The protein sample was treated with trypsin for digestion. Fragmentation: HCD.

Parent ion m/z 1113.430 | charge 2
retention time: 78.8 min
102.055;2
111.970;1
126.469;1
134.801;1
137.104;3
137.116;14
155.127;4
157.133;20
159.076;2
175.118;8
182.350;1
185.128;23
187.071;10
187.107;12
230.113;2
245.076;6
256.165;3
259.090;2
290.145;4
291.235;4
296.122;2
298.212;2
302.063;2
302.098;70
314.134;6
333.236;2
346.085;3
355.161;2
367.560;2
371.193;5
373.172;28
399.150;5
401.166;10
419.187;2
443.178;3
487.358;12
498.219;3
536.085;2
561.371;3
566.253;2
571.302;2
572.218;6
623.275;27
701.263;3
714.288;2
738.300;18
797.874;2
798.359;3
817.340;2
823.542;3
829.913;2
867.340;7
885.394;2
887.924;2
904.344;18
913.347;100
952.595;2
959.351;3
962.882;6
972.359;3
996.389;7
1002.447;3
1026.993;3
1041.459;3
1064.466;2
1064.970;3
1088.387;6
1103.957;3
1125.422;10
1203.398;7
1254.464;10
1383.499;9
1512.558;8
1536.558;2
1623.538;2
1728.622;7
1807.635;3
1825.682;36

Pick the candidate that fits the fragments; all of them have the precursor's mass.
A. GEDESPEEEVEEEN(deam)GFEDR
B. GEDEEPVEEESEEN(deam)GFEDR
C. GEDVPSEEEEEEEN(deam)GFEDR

The answer is GEDVPSEEEEEEEN(deam)GFEDR, option C. The b and y ion matches total 13 for A, 12 for B and 22 for C.

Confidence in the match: near certain
Fragment annotation:
ion	m/z
y1	175.118
y2	290.145
y3	419.187
y4	566.253
y5	623.275
y6	738.300
y7	867.340
y8	996.389
y9	1125.422
y10	1254.464
y11	1383.499
y12	1512.558
y14	1728.622
y15	1825.682
y15^2	913.347
y16^2	962.882
b2	187.071
b3	302.098
b4	401.166
b5	498.219
b7	714.288
b16	1807.635
y15-18^2	904.344
a2	159.076
a4	373.172
ED internal	245.076
EE internal	259.090
PSE-18 internal	296.122
PSE internal	314.134
PSEE internal	443.178
PSEEE internal	572.218
PSEEEE internal	701.263
imm E	102.055